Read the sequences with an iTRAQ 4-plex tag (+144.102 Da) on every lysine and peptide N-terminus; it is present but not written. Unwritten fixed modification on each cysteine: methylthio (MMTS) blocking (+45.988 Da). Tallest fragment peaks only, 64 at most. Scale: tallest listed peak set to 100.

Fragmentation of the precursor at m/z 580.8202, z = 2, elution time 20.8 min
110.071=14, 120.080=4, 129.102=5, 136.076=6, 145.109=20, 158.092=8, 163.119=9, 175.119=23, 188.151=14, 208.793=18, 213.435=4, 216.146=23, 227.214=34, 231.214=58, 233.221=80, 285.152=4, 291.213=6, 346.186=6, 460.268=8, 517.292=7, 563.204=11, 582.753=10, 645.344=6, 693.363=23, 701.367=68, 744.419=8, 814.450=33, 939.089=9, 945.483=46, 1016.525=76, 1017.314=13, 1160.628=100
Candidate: AMIGQVAGGGR - 0.99
Mods: only the fixed ones | Elemental formula: C45[13C]3H85N16[15N]O14S | Error: +0.4 ppm | Bonds covered: 8 of 10 | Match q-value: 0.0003 | Residues whose order the peaks leave open: none
Peaks accounted for:
110.071=14 = none, 120.080=4 = none, 129.102=5 = none, 136.076=6 = none, 145.109=20 = cleaved tag, 158.092=8 = y1-NH3, 163.119=9 = none, 175.119=23 = y1, 188.151=14 = a1, 208.793=18 = none, 213.435=4 = none, 216.146=23 = b1, 227.214=34 = none, 231.214=58 = none, 233.221=80 = none, 285.152=4 = none, 291.213=6 = none, 346.186=6 = y4, 460.268=8 = b3, 517.292=7 = b4, 563.204=11 = none, 582.753=10 = none, 645.344=6 = b5, 693.363=23 = none, 701.367=68 = y8, 744.419=8 = b6, 814.450=33 = y9, 939.089=9 = none, 945.483=46 = y10, 1016.525=76 = none, 1017.314=13 = none, 1160.628=100 = parent

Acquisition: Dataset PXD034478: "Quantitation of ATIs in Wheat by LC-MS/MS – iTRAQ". The study's record names Triticum aestivum and Triticum turgidum subsp. durum. The sample: material: wholemeal flour (grain); extract: total extractable protein (50% 1-propanol, Tris-HCl, DTT), tryptic peptides; itraq mix: control cultivar (114, 116) and ATI-silenced line (115, 117). Proteins were digested with trypsin. For these measurements the instrument was Q Exactive HF.